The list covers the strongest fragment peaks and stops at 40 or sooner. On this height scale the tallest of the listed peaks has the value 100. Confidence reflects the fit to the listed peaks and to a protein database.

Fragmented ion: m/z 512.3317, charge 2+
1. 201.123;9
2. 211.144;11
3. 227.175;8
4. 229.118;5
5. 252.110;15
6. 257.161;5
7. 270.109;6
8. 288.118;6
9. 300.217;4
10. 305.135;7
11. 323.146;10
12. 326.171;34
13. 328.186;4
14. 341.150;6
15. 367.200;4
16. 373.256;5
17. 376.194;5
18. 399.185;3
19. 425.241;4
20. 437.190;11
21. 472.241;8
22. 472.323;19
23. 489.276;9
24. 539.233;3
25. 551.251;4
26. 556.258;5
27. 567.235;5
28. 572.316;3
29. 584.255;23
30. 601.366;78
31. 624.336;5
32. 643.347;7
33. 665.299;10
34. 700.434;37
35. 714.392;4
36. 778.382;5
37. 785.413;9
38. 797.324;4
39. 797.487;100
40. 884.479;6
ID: ILPVEVVVR
Confidence in the match: very high
PTMs: none; Mass error: +0.0 ppm; Intensity explained: 63%; Bonds covered: 5 of 8; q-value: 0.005; Source protein: Phosphoribosylaminoimidazole-succinocarboxamide synthase (purC, B1XNE9); Observed mass: 1022.649 Da; Order not shown by the fragments: V7-R9
What each peak is:
373.256	y3
472.323	y4
601.366	y5
700.434	y6
797.487	y7
227.175	b2
257.161	y2-17
201.123	VE-28 internal
211.144	LP internal
229.118	VE internal
326.171	PVE internal
328.186	VEV internal
425.241	PVEV internal

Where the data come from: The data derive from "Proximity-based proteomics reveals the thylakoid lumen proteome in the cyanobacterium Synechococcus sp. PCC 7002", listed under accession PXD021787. The study's record names Synechococcus sp. and Picosynechococcus sp. PCC 7002. Sample conditions: strain: PCC 7002; material: cells; medium: A+ medium, 37 °C, continuous light; treatment: biotin-phenol 2.5 mM 30 min then H2O2 10 mM 1 min (APEX2 labelling); extract: streptavidin enrichment of biotinylated proteins, on-bead trypsin digest. Proteins were cut into peptides with trypsin. Spectrometer: Q Exactive HF-X. Multiply charged fragments may be listed at their singly charged m/z, since the data were charge-deconvoluted.